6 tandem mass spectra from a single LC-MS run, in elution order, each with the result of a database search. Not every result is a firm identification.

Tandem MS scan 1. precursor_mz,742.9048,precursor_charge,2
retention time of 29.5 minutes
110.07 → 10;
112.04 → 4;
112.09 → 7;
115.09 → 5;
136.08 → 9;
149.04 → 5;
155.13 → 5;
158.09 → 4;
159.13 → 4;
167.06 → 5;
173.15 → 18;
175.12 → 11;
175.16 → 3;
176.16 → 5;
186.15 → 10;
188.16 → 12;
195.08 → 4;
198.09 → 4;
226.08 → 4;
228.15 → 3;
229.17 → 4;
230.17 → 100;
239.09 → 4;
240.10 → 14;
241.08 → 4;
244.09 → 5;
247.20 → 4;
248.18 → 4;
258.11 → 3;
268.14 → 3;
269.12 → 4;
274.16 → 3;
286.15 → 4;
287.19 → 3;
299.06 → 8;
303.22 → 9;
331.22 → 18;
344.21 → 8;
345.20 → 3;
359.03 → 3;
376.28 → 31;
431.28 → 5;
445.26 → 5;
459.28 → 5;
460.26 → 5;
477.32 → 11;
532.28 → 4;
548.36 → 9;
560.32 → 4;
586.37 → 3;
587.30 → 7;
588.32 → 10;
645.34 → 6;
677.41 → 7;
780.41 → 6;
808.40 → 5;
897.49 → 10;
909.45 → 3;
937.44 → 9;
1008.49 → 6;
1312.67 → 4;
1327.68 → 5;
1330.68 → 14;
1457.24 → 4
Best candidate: [TMT6plex]-TQ[Deamidated]QGYEATK[TMT6plex] (prob. 55%); or [TMT6plex]-TQQ[Deamidated]GYEATK[TMT6plex] (prob. 45%)
Peak annotations under the best match:
m/z 136.08: Imm-Y
m/z 230.17: cleaved tag
m/z 303.22: a1
m/z 331.22: b1
m/z 376.28: y1
m/z 460.26: b2
m/z 477.32: y2
m/z 548.36: y3
m/z 560.32: a3
m/z 588.32: b3
m/z 645.34: b4
m/z 677.41: y4
m/z 780.41: a5
m/z 808.40: b5
m/z 897.49: y6
m/z 909.45: a6
m/z 937.44: b6
m/z 1008.49: b7

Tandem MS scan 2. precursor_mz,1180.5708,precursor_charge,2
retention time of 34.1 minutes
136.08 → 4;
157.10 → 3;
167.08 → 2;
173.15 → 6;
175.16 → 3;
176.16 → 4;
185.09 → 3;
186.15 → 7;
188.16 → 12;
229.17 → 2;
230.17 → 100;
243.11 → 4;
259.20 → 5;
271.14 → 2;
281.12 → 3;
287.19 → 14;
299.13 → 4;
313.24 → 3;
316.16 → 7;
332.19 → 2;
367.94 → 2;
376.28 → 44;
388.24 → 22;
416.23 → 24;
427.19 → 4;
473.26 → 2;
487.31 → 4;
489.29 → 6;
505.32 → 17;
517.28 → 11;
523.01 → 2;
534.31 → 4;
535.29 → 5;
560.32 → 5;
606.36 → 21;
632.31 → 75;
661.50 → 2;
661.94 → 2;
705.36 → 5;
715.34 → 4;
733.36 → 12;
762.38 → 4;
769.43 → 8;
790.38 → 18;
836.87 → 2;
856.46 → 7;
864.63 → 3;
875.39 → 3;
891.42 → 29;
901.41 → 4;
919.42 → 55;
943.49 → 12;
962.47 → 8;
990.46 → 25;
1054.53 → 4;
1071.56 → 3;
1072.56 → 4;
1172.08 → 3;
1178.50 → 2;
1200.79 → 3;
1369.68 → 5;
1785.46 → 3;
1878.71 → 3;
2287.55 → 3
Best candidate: [TMT6plex]-GETDTGEAPSNQSSYTEK[TMT6plex] picked at isotope +1 (prob. 99%)
PTMs: a TMT 6/10/11-plex tag on the N-terminus and a TMT 6/10/11-plex tag on K18; Cleavages seen: 15 of 17
Peak annotations:
m/z 136.08: Imm-Y
m/z 157.10: int(PS-CO)
m/z 167.08: int(PS-H2O)
m/z 185.09: int(PS)
m/z 230.17: cleaved tag
m/z 243.11: int(NQ)
m/z 259.20: a1
m/z 281.12: int(PSN-H2O)
m/z 287.19: b1
m/z 299.13: int(PSN)
m/z 376.28: y1
m/z 388.24: a2
m/z 416.23: b2
m/z 427.19: int(PSNQ)
m/z 487.31: y2-H2O
m/z 489.29: a3
m/z 505.32: y2
m/z 517.28: b3
m/z 606.36: y3
m/z 632.31: b4
m/z 705.36: a5
m/z 715.34: b5-H2O
m/z 733.36: b5
m/z 762.38: a6
m/z 769.43: y4
m/z 790.38: b6
m/z 856.46: y5
m/z 891.42: a7
m/z 901.41: b7-H2O
m/z 919.42: b7
m/z 943.49: y6
m/z 962.47: a8
m/z 990.46: b8
m/z 1054.53: y7-NH3
m/z 1071.56: y7
m/z 1072.56: y7 iso1
m/z 1369.68: y10

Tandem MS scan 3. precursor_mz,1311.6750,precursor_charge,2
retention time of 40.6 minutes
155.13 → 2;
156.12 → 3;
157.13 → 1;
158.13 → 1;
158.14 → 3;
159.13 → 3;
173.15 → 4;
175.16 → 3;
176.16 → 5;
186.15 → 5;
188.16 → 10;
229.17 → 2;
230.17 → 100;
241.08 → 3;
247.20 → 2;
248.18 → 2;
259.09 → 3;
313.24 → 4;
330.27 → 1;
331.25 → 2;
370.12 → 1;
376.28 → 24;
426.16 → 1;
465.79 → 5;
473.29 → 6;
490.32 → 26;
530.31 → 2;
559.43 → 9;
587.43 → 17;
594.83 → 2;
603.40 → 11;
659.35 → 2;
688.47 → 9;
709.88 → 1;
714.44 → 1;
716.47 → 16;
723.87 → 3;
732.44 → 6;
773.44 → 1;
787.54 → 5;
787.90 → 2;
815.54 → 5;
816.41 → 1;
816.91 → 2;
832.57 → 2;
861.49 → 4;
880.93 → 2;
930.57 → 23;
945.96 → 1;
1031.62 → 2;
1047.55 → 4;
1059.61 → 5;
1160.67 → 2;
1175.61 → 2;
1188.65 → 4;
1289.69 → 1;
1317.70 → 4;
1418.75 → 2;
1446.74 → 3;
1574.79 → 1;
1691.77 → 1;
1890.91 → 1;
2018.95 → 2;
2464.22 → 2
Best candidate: [TMT6plex]-K[TMT6plex]EVDEEEEQGEEEINK[TMT6plex] picked at isotope +1 (prob. 99%)
PTMs: a TMT 6/10/11-plex tag on the N-terminus, a TMT 6/10/11-plex tag on K1 and a TMT 6/10/11-plex tag on K16; Cleavages seen: 15 of 15
Peak annotations:
m/z 230.17: cleaved tag
m/z 241.08: int(EE-H2O)
m/z 259.09: int(EE)
m/z 376.28: y1
m/z 473.29: y2-NH3
m/z 490.32: y2
m/z 559.43: a1
m/z 587.43: b1
m/z 603.40: y3
m/z 688.47: a2
m/z 714.44: y4-H2O
m/z 716.47: b2
m/z 723.87: b8²⁺
m/z 732.44: y4
m/z 787.54: a3
m/z 787.90: b9²⁺
m/z 815.54: b3
m/z 816.41: b10²⁺
m/z 816.91: b10²⁺ iso1
m/z 861.49: y5
m/z 880.93: b11²⁺
m/z 930.57: b4
m/z 1031.62: a5
m/z 1047.55: y7
m/z 1059.61: b5
m/z 1175.61: y8
m/z 1188.65: b6
m/z 1317.70: b7
m/z 1418.75: a8
m/z 1446.74: b8
m/z 1574.79: b9
m/z 1691.77: y12
m/z 2018.95: b13

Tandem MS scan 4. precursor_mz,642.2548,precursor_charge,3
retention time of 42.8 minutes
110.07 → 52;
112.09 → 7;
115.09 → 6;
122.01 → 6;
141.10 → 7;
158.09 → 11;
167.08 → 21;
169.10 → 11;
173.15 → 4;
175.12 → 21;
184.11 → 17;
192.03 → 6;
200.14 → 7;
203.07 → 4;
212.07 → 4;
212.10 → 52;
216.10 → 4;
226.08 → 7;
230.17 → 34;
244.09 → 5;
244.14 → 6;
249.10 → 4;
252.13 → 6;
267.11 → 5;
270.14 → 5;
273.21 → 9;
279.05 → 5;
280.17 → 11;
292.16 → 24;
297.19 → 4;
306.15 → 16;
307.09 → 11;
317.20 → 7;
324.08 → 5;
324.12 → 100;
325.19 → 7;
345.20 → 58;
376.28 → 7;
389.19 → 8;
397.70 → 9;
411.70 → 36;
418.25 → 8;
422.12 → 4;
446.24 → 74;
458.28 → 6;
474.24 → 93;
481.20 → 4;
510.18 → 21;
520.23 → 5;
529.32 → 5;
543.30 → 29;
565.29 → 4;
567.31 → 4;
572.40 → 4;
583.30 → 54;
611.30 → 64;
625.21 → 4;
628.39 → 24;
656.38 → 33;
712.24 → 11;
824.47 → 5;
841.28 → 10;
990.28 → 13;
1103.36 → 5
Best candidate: [+229.1629]-DEHPNLC[+45.9877]ESDADC[+45.9877]R (prob. 90%)
Peak annotations:
m/z 110.07: Imm-H
m/z 112.09: Imm-R-NH3
m/z 158.09: y1-NH3
m/z 175.12: y1
m/z 184.11: int(PN-CO)
m/z 203.07: int(SD)
m/z 212.10: int(PN)
m/z 230.17: cleaved tag
m/z 249.10: int(EH-H2O)
m/z 267.11: int(EH)
m/z 279.05: int(C[+45.9877]E)
m/z 306.15: b3²⁺
m/z 307.09: y2-NH3
m/z 317.20: a1
m/z 324.12: y2
m/z 325.19: int(PNL)
m/z 345.20: b1
m/z 411.70: b5²⁺
m/z 422.12: y3-NH3
m/z 446.24: a2
m/z 474.24: b2
m/z 510.18: y4
m/z 583.30: a3
m/z 611.30: b3
m/z 625.21: y5
m/z 712.24: y6
m/z 841.28: y7
m/z 990.28: y8
m/z 1103.36: y9

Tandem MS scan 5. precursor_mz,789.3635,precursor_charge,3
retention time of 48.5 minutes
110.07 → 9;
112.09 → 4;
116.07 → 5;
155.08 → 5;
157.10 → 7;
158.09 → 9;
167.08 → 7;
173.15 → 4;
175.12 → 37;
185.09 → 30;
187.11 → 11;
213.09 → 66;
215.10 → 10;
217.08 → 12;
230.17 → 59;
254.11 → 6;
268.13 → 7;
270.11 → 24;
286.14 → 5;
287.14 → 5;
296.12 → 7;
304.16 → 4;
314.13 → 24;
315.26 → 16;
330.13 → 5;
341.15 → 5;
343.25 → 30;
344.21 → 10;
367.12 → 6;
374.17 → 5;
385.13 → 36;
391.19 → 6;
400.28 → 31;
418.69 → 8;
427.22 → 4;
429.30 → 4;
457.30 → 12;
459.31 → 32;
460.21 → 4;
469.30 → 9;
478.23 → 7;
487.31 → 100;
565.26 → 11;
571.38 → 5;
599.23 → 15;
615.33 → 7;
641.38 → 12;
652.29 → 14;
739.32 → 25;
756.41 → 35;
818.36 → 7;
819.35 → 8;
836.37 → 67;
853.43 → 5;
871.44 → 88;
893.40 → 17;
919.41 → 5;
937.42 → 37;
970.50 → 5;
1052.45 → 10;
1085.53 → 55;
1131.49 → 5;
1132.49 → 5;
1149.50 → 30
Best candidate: [TMT6plex]-LGSPGDDVDMPDTPSSSSSER picked at isotope +1 (prob. 99%)
PTMs: a TMT 6/10/11-plex tag on the N-terminus; Cleavages seen: 19 of 20
Peak annotations:
m/z 112.09: Imm-R-NH3
m/z 155.08: int(PG)
m/z 157.10: int(SP-CO)
m/z 158.09: y1-NH3
m/z 167.08: int(SP-H2O)
m/z 175.12: y1
m/z 185.09: int(SP)
m/z 187.11: int(DV-CO)
m/z 213.09: int(PD)
m/z 215.10: int(DV)
m/z 217.08: int(DT)
m/z 230.17: cleaved tag
m/z 268.13: int(TPS-H2O)
m/z 270.11: int(PGD)
m/z 286.14: int(TPS)
m/z 287.14: y2-NH3
m/z 296.12: int(PDT-H2O)
m/z 304.16: y2
m/z 314.13: int(PDT)
m/z 315.26: a1
m/z 330.13: int(DDV)
m/z 343.25: b1
m/z 374.17: y3-NH3
m/z 385.13: int(PGDD)
m/z 391.19: y3
m/z 400.28: b2
m/z 418.69: y8²⁺
m/z 459.31: a3
m/z 460.21: y4-H2O
m/z 469.30: b3-H2O
m/z 478.23: y4
m/z 487.31: b3
m/z 565.26: y5
m/z 599.23: int(PGDDVD)
m/z 641.38: b5
m/z 652.29: y6
m/z 739.32: y7
m/z 756.41: b6
m/z 818.36: y8-H2O
m/z 819.35: y8-NH3
m/z 836.37: y8
m/z 853.43: b7-H2O
m/z 871.44: b7
m/z 919.41: y9-H2O
m/z 937.42: y9
m/z 970.50: b8
m/z 1052.45: y10
m/z 1085.53: b9
m/z 1131.49: y11-H2O
m/z 1132.49: y11-H2O iso1
m/z 1149.50: y11

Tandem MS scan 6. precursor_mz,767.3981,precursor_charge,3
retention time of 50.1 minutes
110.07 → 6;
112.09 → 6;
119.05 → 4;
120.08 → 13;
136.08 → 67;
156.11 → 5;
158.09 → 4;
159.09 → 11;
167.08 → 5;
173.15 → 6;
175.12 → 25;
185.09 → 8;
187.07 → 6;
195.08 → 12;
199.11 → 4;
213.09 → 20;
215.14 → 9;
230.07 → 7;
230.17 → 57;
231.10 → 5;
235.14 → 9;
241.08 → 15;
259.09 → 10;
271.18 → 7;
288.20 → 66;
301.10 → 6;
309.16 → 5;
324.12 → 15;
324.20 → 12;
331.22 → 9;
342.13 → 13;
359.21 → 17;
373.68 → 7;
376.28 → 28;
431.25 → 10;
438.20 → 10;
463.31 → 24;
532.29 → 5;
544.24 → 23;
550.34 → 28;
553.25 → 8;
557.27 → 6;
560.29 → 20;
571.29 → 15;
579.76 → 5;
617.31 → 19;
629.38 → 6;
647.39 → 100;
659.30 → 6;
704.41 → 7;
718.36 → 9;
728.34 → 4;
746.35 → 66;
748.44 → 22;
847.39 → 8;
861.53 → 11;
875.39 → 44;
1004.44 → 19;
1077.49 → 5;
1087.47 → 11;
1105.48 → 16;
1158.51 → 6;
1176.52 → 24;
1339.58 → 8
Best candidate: [TMT6plex]-SNEGEEETAYVLTPSSK[TMT6plex] picked at isotope +1 (prob. 95%)
PTMs: a TMT 6/10/11-plex tag on the N-terminus and a TMT 6/10/11-plex tag on K17; Cleavages seen: 15 of 16
Peak annotations:
m/z 136.08: Imm-Y
m/z 167.08: int(PS-H2O)
m/z 185.09: int(PS)
m/z 187.07: int(EG)
m/z 199.11: int(TP)
m/z 213.09: int(ET-H2O)
m/z 215.14: int(LT)
m/z 230.17: cleaved tag
m/z 231.10: int(ET)
m/z 241.08: int(EE-H2O)
m/z 259.09: int(EE)
m/z 324.20: y4²⁺
m/z 376.28: y1
m/z 431.25: b2
m/z 463.31: y2
m/z 532.29: a3
m/z 550.34: y3
m/z 560.29: b3
m/z 617.31: b4
m/z 629.38: y4-H2O
m/z 647.39: y4
m/z 718.36: a5
m/z 728.34: b5-H2O
m/z 746.35: b5
m/z 748.44: y5
m/z 847.39: a6
m/z 861.53: y6
m/z 875.39: b6
m/z 1004.44: b7
m/z 1077.49: a8
m/z 1087.47: b8-H2O
m/z 1105.48: b8
m/z 1158.51: b9-H2O
m/z 1176.52: b9
m/z 1339.58: b10

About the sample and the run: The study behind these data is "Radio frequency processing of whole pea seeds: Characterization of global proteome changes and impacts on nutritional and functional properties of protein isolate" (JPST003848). In terms of species, the sample is from Lathyrus oleraceus subsp. oleraceus. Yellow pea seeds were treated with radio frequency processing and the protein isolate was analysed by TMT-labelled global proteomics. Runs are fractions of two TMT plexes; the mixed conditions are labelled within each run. The sample: material: seed protein isolate. The peptides come from proteins digested with trypsin. Instrument: Q Exactive; fragmentation: HCD.